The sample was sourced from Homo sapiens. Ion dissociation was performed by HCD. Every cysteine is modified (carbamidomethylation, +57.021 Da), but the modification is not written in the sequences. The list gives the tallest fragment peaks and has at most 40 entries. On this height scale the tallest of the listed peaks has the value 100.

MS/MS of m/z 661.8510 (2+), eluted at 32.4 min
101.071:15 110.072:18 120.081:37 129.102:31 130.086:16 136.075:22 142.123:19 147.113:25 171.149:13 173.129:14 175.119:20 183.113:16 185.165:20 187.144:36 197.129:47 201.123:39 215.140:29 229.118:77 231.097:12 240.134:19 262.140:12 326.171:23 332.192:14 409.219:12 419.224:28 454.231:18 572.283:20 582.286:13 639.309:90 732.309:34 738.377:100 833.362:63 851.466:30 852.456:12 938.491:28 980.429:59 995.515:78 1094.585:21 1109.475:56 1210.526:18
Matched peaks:
| m/z | ion |
|---|---|
| 147.113 | y1+ |
| 332.192 | y3+ |
| 419.224 | y4+ |
| 582.286 | y5+ |
| 639.309 | y6+ |
| 738.377 | y7+ |
| 851.466 | y8+ |
| 938.491 | y9+ |
| 995.515 | y10+ |
| 1094.585 | y11+ |
| 229.118 | b2+ |
| 129.102 | y1-H2O+ |
| 130.086 | y1-NH3+ |
| 454.231 | b5-H2O+ |
| 201.123 | a2+ |
| 101.071 | imm(Q) |
| 136.075 | imm(Y) |
Rank 1: LDVGSIVGYSGQK (0.99)
Mods: none
Monoisotopic mass: 1321.6878 Da
Precursor error: -0.3 ppm
Share of listed intensity explained: 51%
Protein match: Prolyl endopeptidase (PREP, P48147)
Location: 377-389
Taxon: Homo sapiens
Measured neutral mass: 1321.687 Da
Order not shown by the fragments: L1-D2, G11-Q12